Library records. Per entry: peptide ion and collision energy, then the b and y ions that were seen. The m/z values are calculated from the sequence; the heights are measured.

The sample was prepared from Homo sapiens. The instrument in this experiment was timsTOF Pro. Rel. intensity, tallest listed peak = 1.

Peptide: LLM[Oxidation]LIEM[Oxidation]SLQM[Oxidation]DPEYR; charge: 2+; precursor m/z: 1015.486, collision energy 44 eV
x=338.182 y=0.500 y2
x=374.211 y=0.770 b3
x=467.225 y=0.720 y3
x=487.295 y=0.650 b4
x=564.278 y=1.000 y4
x=600.379 y=0.380 b5
x=679.305 y=0.780 y5
x=729.422 y=0.610 b6
x=826.340 y=0.100 y6
x=954.399 y=0.510 y7
x=963.489 y=0.760 b8
x=1067.483 y=0.350 y8
x=1154.515 y=0.380 y9
x=1204.632 y=0.100 b10
x=1301.550 y=0.120 y10
x=1430.593 y=0.590 y11
x=1543.677 y=0.120 y12
x=1563.747 y=0.530 b13
x=1656.761 y=0.390 y13

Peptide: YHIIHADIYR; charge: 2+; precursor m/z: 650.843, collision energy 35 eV
x=301.130 y=0.896 b2
x=414.214 y=1.000 b3
x=451.266 y=0.415 y3
x=527.298 y=0.576 b4
x=637.330 y=0.679 y5
x=774.389 y=0.773 y6
x=887.473 y=0.604 y7
x=1000.557 y=0.670 y8

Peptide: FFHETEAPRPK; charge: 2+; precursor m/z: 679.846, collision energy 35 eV
x=244.166 y=0.392 y2
x=295.144 y=0.217 b2
x=400.267 y=0.152 y3
x=432.203 y=1.000 b3
x=497.319 y=0.461 y4
x=561.246 y=0.535 b4
x=568.357 y=0.484 y5
x=662.293 y=0.175 b5
x=697.399 y=0.502 y6
x=791.336 y=0.203 b6
x=798.447 y=0.571 y7
x=862.373 y=0.295 b7
x=927.489 y=0.733 y8
x=1064.548 y=0.097 y9

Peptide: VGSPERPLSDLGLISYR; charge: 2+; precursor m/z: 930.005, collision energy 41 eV
x=338.182 y=0.375 y2
x=425.214 y=0.292 y3
x=626.326 y=0.646 b6
x=821.488 y=0.562 y7
x=836.462 y=0.427 b8
x=936.515 y=0.656 y8
x=1023.547 y=1.000 y9
x=1038.521 y=0.250 b10
x=1233.684 y=0.125 y11

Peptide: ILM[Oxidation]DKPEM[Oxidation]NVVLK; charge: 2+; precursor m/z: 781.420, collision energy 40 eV
x=260.197 y=0.859 y2
x=359.265 y=0.578 y3
x=374.211 y=0.662 b3
x=458.334 y=0.317 y4
x=489.238 y=0.895 b4
x=572.377 y=0.507 y5
x=617.333 y=1.000 b5
x=714.385 y=0.472 b6
x=719.412 y=0.310 y6
x=843.428 y=0.204 b7
x=945.507 y=0.556 y8
x=990.463 y=0.324 b8
x=1073.602 y=0.296 y9
x=1104.506 y=0.106 b9
x=1188.629 y=0.148 y10
x=1203.575 y=0.211 b10
x=1302.643 y=0.162 b11
x=1335.665 y=0.408 y11
x=1415.727 y=0.099 b12

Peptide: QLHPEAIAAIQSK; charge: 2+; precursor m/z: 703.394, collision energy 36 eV
x=234.145 y=0.101 y2
x=362.203 y=0.115 y3
x=379.209 y=1.000 b3
x=475.287 y=0.206 y4
x=546.325 y=0.164 y5
x=605.304 y=0.143 b5
x=617.362 y=0.227 y6
x=676.341 y=0.140 b6
x=730.446 y=0.147 y7
x=789.425 y=0.094 b7
x=801.483 y=0.038 y8
x=860.462 y=0.182 b8
x=930.525 y=0.143 y9
x=931.500 y=0.203 b9
x=1027.578 y=0.280 y10
x=1044.584 y=0.189 b10
x=1164.637 y=0.035 y11
x=1172.642 y=0.189 b11

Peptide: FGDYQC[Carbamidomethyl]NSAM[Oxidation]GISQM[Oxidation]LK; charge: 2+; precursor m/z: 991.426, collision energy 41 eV
x=205.097 y=0.358 b2
x=260.197 y=0.271 y2
x=320.124 y=0.546 b3
x=407.232 y=0.704 y3
x=483.187 y=0.421 b4
x=535.291 y=0.337 y4
x=611.246 y=0.617 b5
x=622.323 y=1.000 y5
x=735.407 y=0.400 y6
x=771.277 y=0.392 b6
x=792.428 y=0.754 y7
x=885.320 y=0.296 b7
x=939.464 y=0.450 y8
x=972.352 y=0.188 b8
x=1010.501 y=0.171 y9
x=1043.389 y=0.288 b9
x=1097.533 y=0.325 y10
x=1190.424 y=0.312 b10
x=1211.576 y=0.213 y11
x=1247.446 y=0.275 b11
x=1360.530 y=0.200 b12
x=1371.607 y=0.229 y12
x=1499.665 y=0.221 y13

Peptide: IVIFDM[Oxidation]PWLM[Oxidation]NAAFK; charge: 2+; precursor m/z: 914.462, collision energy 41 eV
x=213.160 y=0.583 b2
x=294.181 y=0.708 y2
x=326.244 y=0.893 b3
x=365.218 y=1.000 y3
x=436.255 y=0.408 y4
x=473.312 y=0.330 b4
x=550.298 y=0.777 y5
x=588.339 y=0.718 b5
x=697.334 y=0.738 y6
x=735.375 y=0.971 b6
x=810.418 y=0.456 y7
x=996.497 y=0.097 y8
x=1018.507 y=0.243 b8
x=1093.550 y=0.543 y9
x=1131.591 y=0.126 b9
x=1240.585 y=0.243 y10
x=1355.612 y=0.553 y11
x=1463.706 y=0.097 b12
x=1502.681 y=0.495 y12
x=1615.765 y=0.398 y13

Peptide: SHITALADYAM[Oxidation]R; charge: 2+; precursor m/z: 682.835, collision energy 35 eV
x=225.098 y=1.000 b2
x=338.182 y=0.654 b3
x=510.267 y=0.353 b5
x=556.255 y=0.346 y4
x=623.351 y=0.340 b6
x=671.282 y=0.064 y5
x=742.319 y=0.340 y6
x=809.415 y=0.686 b8
x=855.403 y=0.167 y7
x=926.440 y=0.295 y8
x=1027.488 y=0.276 y9
x=1140.572 y=0.064 y10

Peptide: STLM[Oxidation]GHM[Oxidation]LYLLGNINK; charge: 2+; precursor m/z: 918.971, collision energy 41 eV
x=261.156 y=0.708 y2
x=302.171 y=0.820 b3
x=449.206 y=0.315 b4
x=488.283 y=0.551 y4
x=506.228 y=0.506 b5
x=545.304 y=0.259 y5
x=643.287 y=0.820 b6
x=658.388 y=1.000 y6
x=771.472 y=0.551 y7
x=790.322 y=0.742 b7
x=903.406 y=0.315 b8
x=934.536 y=0.708 y8
x=1047.620 y=0.416 y9
x=1066.470 y=0.382 b9
x=1179.554 y=0.405 b10
x=1194.655 y=0.236 y10
x=1331.714 y=0.494 y11
x=1388.735 y=0.112 y12

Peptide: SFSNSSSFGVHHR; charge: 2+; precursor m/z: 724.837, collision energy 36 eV
x=235.108 y=1.000 b2
x=312.178 y=0.560 y2
x=322.140 y=0.910 b3
x=436.183 y=0.620 b4
x=449.237 y=0.810 y3
x=523.215 y=0.450 b5
x=548.305 y=0.230 y4
x=605.327 y=0.490 y5
x=610.247 y=0.480 b6
x=697.279 y=0.430 b7
x=752.395 y=0.470 y6
x=839.427 y=0.110 y7
x=926.459 y=0.610 y8
x=1013.491 y=0.280 y9
x=1127.534 y=0.590 y10
x=1274.555 y=0.210 b12

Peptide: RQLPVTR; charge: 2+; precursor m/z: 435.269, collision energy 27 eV
x=375.235 y=0.500 y3
x=398.251 y=1.000 b3
x=472.288 y=0.333 y4
x=585.372 y=0.846 y5
x=594.372 y=0.615 b5
x=695.420 y=0.500 b6
x=713.430 y=0.449 y6

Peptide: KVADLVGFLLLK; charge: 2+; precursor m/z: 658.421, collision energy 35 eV
x=228.171 y=0.205 b2
x=260.197 y=0.520 y2
x=299.208 y=0.276 b3
x=373.281 y=0.465 y3
x=414.235 y=0.354 b4
x=486.365 y=0.315 y4
x=527.319 y=0.551 b5
x=626.387 y=0.599 b6
x=633.433 y=0.197 y5
x=683.409 y=0.559 b7
x=690.455 y=0.874 y6
x=789.523 y=0.905 y7
x=830.477 y=0.527 b8
x=902.607 y=0.480 y8
x=943.561 y=0.409 b9
x=1017.634 y=0.803 y9
x=1056.645 y=0.220 b10
x=1088.671 y=1.000 y10
x=1169.729 y=0.268 b11
x=1187.740 y=0.291 y11